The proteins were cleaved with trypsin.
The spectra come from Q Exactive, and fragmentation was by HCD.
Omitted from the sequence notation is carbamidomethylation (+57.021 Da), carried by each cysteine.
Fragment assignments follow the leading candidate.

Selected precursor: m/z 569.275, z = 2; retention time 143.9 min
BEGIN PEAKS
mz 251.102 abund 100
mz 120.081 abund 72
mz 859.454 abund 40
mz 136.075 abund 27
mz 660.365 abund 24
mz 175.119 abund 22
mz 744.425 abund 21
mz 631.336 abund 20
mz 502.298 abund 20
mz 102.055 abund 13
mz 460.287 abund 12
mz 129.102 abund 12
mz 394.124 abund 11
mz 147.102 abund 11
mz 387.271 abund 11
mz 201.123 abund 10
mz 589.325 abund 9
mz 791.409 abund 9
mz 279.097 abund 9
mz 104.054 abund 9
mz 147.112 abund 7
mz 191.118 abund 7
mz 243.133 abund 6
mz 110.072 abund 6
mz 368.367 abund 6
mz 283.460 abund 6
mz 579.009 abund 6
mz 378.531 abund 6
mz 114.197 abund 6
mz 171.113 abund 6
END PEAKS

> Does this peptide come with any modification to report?
Negative.

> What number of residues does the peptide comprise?
The peptide has 9 residues.

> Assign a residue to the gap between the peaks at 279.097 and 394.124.
The spacing comes out at 115.027. That corresponds to aspartate (D), residue mass 115.027.

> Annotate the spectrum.
imm E at 102.055; imm Y at 136.075; y1 at 175.119; LE internal at 243.133; a2 at 251.102; b2 at 279.097; y3 at 387.271; b3 at 394.124; y4 at 502.298; y5 at 631.336; y6 at 744.425; y7 at 859.454

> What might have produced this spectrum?
DYDLEDVLR
Estimated probability: 99%

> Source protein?
Serpin domain-containing protein (EGK_18506, A0A5K1UMZ5), residues 346 to 354; the same sequence is also encoded elsewhere (other genes: 1).

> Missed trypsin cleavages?
Zero.